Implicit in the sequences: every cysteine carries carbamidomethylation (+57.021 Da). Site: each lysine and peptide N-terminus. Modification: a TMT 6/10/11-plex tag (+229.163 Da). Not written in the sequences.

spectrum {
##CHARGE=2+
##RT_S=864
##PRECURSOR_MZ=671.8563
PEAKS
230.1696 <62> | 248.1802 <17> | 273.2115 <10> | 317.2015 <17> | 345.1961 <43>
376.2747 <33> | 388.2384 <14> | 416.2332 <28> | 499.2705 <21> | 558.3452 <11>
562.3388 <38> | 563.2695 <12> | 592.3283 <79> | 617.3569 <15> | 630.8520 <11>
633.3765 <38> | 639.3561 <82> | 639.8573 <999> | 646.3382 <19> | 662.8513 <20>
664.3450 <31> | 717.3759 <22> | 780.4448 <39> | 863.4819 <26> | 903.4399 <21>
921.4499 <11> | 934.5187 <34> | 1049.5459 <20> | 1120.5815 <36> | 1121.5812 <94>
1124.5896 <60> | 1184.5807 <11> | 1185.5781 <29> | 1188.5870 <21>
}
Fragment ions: 376.27 y1 +K, 562.34 y3 +GE, 633.38 y4 +A, 780.44 y5 +F, 345.20 b1 +D, 416.23 b2 +A, 563.27 b3 +M(ox), 863.48 y6-CH4SO, 934.52 y7-CH4SO, 499.27 b3-CH4SO, 646.34 b4-CH4SO, 717.38 b5-CH4SO, 903.44 b7-CH4SO, 317.20 a1, 388.24 a2, 639.86 precursor-CH4SO++, 662.85 precursor-H2O++, 230.17 intact tag
Best hit: DAM(ox)FAGEK (very likely, 90%)
PTMs: oxidation on M3
Elemental formula: C53[13C]8H97N11[15N]2O18S
Calculated monoisotopic mass: 1341.7004 Da
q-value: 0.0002
Source protein: Glucose-6-phosphate isomerase (CTHT_0035120, G0S6P5)
Protein's organism: Chaetomium thermophilum
Measured neutral mass: 1341.698 Da

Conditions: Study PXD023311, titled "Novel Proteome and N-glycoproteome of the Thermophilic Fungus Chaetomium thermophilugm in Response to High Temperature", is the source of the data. Material from Thermochaetoides thermophila was analysed. Sample conditions: strain: CGMCC 3.17990; material: mycelium; medium: CCM medium; time: 3 days growth; temperature: 30, 50 and 55 °C mixed in one TMT set; fraction: 9. Digestion enzyme: trypsin. Measured on Q Exactive Plus (HCD).